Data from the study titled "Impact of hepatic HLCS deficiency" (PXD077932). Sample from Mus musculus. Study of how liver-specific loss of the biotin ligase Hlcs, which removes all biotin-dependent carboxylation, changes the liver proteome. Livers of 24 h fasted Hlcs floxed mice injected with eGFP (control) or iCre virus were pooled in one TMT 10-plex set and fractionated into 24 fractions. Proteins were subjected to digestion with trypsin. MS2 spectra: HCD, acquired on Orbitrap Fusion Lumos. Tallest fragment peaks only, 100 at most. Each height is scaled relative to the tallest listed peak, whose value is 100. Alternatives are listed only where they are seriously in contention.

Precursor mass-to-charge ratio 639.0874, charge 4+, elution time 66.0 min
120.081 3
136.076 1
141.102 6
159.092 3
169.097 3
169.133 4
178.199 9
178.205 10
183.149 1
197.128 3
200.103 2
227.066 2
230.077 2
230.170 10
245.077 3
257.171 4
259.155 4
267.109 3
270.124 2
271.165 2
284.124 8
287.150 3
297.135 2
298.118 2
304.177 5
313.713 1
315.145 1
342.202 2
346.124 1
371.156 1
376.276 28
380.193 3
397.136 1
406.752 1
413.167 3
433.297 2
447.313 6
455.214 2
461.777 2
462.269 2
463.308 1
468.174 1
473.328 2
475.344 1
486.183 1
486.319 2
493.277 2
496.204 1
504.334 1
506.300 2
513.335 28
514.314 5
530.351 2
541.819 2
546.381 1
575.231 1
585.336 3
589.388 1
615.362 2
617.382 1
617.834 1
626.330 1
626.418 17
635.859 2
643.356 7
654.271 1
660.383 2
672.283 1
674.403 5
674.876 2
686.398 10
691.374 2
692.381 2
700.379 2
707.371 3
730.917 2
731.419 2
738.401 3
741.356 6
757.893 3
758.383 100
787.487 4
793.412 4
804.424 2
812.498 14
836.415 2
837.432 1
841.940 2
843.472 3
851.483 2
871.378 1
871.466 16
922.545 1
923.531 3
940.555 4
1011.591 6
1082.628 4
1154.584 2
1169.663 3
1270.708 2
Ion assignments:
m/z 758.383: b6
m/z 513.335: y2
m/z 376.276: y1
m/z 626.418: y3
m/z 871.466: b7
m/z 812.498: y4
m/z 230.170: whole tag
m/z 284.124: internal PAD
m/z 643.356: b5
m/z 1011.591: y6
m/z 741.356: b6-NH3
m/z 141.102: internal PA-CO
m/z 514.314: b4
m/z 304.177: b2
m/z 257.171: y2(2+)
m/z 940.555: y5
m/z 1082.628: y7
m/z 793.412: y12(2+)
m/z 245.077: internal ED
m/z 757.893: y11(2+)
m/z 287.150: b2-NH3
m/z 1169.663: y8
m/z 843.472: a7
m/z 159.092: imm W
m/z 413.167: internal PADE
m/z 169.097: internal PA
m/z 923.531: y5-NH3
m/z 120.081: imm F
m/z 585.336: y8(2+)
m/z 486.319: a4
m/z 841.940: y13(2+)
m/z 541.819: y7(2+)
m/z 455.214: internal PLED
m/z 1154.584: b10
m/z 1270.708: y9
m/z 615.362: a5
m/z 462.269: y5-NH3(2+)
m/z 506.300: y6(2+)
m/z 227.066: internal ED-H2O
m/z 700.379: y10(2+)
m/z 635.859: y9(2+)
m/z 691.374: y10-H2O(2+)
m/z 200.103: internal AQ
m/z 406.752: y4(2+)
m/z 626.330: b5-NH3
m/z 315.145: internal QW
m/z 346.124: internal DET
m/z 313.713: y3(2+)
ID: RFPLEDIPADETSAAQWLHK(+229.16) [0.99]
Modifications: a TMT 6/10/11-plex tag on K20
Molecular formula: C113[13C]4H178N29[15N]O34
Theoretical neutral mass: 2552.3226 Da
Precursor error: -0.8 ppm
Matched intensity: 73%
Bond coverage: 17 of 19
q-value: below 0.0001
Order not fixed by the main ion series: R1-F2, P3-L4